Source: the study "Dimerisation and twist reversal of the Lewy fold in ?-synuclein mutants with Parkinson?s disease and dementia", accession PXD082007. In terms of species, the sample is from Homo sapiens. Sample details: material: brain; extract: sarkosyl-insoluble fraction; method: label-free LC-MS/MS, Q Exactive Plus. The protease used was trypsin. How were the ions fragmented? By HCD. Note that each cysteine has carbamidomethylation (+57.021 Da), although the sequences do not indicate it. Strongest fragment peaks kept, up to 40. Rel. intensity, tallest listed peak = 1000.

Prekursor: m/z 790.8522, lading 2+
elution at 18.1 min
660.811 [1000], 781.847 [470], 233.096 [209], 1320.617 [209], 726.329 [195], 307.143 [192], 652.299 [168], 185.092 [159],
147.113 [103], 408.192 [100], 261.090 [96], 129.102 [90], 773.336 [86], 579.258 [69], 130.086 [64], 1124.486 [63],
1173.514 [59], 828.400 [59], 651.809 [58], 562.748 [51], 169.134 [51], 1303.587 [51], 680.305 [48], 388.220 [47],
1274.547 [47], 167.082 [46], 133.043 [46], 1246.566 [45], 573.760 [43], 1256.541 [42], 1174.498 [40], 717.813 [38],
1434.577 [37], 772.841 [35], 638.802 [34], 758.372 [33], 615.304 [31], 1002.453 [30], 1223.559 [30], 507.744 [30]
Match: EMPVCRQTGNTCK
Probability correct: 0.99
Modified residues: only the fixed ones
Molecular formula: C61H105N21O22S3
Calculated monoisotopic mass: 1579.6905 Da
Mass error: -0.4 ppm
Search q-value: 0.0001
Source protein: Synaptophysin (SYP, P08247)
Species: Homo sapiens
Measured neutral mass: 1579.690 Da
Order taken from the database: C5-R6, G9-N10
Peak identities: 147.113 = y1; 307.143 = y2; 408.192 = y3; 579.258 = y5; 680.305 = y6; 1124.486 = y9; 562.748 = y9++; 1223.559 = y10; 1320.617 = y11; 660.811 = y11++; 726.329 = y12++; 261.090 = b2; 773.336 = b6; 1002.453 = b8; 1173.514 = b10; 1274.547 = b11; 1434.577 = b12; 129.102 = y1-H2O; 130.086 = y1-NH3; 1303.587 = y11-NH3; 651.809 = y11-H2O++; 652.299 = y11-NH3++; 1256.541 = b11-H2O; 233.096 = a2; 1246.566 = a11; 781.847 = parent-H2O++; 133.043 = immonium C(cam)